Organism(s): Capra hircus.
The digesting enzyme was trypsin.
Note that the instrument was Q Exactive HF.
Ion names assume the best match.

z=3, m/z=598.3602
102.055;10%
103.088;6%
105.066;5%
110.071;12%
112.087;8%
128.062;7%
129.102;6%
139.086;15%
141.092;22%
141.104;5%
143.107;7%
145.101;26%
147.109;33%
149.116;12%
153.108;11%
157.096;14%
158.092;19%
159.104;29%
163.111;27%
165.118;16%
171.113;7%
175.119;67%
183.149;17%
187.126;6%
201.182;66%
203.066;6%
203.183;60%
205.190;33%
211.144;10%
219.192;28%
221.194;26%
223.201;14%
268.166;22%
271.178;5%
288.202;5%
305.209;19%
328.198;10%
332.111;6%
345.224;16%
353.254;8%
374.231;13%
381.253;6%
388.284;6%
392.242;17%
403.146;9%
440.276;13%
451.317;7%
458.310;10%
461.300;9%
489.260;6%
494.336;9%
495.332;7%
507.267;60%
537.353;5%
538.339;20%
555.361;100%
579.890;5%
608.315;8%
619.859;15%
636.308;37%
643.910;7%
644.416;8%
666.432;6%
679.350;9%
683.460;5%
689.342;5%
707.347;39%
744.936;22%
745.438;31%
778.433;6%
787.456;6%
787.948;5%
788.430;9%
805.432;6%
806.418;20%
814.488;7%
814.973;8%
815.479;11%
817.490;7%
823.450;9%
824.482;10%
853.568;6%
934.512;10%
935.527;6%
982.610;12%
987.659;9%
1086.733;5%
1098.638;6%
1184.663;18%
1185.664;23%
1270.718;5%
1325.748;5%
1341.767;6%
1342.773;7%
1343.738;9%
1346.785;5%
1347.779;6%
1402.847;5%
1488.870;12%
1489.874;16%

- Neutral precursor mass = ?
  1792.059 Da, i.e. (m/z − 1.00728) × 3.

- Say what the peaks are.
  175.119 [y1 +R], 288.202 [y2 +L], 345.224 [y3 +G], 458.310 [y4 +L], 555.361 [y5 +P], 987.659 [y6 +K(+304.21)], 494.336 [y6++], 1086.733 [y7 +V], 643.910 [y9++ +EA], 392.242 [b1 +(+304.21)-S], 507.267 [b2 +D], 636.308 [b3 +E], 707.347 [b4 +A], 806.418 [b5 +V], 619.859 [b6++ +K(+304.21)], 158.092 [y1-NH3], 271.178 [y2-NH3], 328.198 [y3-NH3], 538.339 [y5-NH3], 489.260 [b2-H2O], 689.342 [b4-H2O], 1488.870 [b9-NH3], 744.936 [b9-NH3++], 608.315 [a3], 268.166 [internal PLG], 102.055 [imm. E], 112.087 [imm. R-NH3], 644.416 [y9++ iso1], 745.438 [b9-NH3++ iso1], 1489.874 [b9-NH3 iso1]

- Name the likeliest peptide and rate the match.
  (+304.21)-SDEAVK(+304.21)PLGLR
Confidence in the match: almost certain, 99%
Alternatives: none

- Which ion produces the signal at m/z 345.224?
  Peak at m/z 345.224, assigned y3: the last 3 residues (GLR), charge 1+.

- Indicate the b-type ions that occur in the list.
  b1, b2, b3, b4, b5 and b6.

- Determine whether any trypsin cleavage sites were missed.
  The peptide contains none.

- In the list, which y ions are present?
  y1, y2, y3, y4, y5, y6, y7 and y9.